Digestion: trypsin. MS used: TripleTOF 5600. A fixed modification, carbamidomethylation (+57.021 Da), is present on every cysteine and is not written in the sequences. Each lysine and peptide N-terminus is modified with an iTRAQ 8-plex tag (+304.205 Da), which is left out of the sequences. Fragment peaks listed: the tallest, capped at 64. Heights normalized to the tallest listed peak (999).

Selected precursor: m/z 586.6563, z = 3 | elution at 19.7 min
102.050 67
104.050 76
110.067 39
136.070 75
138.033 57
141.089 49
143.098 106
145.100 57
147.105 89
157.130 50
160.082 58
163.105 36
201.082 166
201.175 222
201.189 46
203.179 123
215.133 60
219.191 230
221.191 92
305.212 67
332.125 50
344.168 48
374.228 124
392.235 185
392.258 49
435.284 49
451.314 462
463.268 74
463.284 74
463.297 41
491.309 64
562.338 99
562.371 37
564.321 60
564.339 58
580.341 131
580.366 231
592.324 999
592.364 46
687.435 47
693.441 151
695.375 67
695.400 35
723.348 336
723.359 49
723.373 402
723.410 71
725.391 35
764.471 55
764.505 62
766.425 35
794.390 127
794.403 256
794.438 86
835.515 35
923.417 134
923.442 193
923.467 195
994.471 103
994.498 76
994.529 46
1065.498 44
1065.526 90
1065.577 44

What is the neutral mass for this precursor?
Take the m/z, subtract 1.00728, multiply what remains by 3, and you get 1756.947 Da.

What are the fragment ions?
451.314 -> y_1, 580.366 -> y_2, 693.441 -> y_3, 764.471 -> y_4, 835.515 -> y_5, 463.284 -> b_2, 592.324 -> b_3, 723.359 -> b_4, 794.403 -> b_5, 923.442 -> b_6, 994.471 -> b_7, 1065.526 -> b_8, 374.228 -> y_4-NH3++, 435.284 -> a_2, 564.321 -> a_3, 332.125 -> internal AEM, 104.050 -> imm. M, 305.212 -> cleaved tag

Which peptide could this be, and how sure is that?
* SAEMAEAALEK (secure, 99%)